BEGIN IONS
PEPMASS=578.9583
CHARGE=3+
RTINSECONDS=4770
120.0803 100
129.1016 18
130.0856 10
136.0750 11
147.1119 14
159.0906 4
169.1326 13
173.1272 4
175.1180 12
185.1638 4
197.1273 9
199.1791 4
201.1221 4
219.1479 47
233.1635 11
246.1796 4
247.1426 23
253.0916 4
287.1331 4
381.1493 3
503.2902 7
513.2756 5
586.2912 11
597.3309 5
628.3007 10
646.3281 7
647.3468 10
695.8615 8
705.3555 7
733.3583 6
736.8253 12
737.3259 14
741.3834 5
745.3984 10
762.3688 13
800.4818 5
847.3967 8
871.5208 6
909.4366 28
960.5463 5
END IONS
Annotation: 147.1119 [y1], 513.2756 [y4], 628.3007 [y5], 741.3834 [y6], 586.2912 [b5], 733.3583 [b6], 847.3967 [b7], 129.1016 [y1-H2O], 130.0856 [y1-NH3], 381.1493 [internal-DHQ], 120.0803 [imm F]
Best candidate: SDRLNFNFIDHQTK - firm, 99%
Theoretical neutral mass: 1733.8485 Da
Precursor mass error: +2.6 ppm
Matched intensity: 39%
Backbone bonds with an ion: 7 of 13
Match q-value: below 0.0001
From protein: Epiplakin 1 (EPPK1, A0A671YTV5)
Neutral mass: 1733.853 Da

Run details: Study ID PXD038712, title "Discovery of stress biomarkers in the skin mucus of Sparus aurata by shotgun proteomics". Organism(s): Sparus aurata. Experimental condition: material: skin mucus; treatment: hypoxia. Proteins were digested with trypsin. MS/MS acquired on Q Exactive.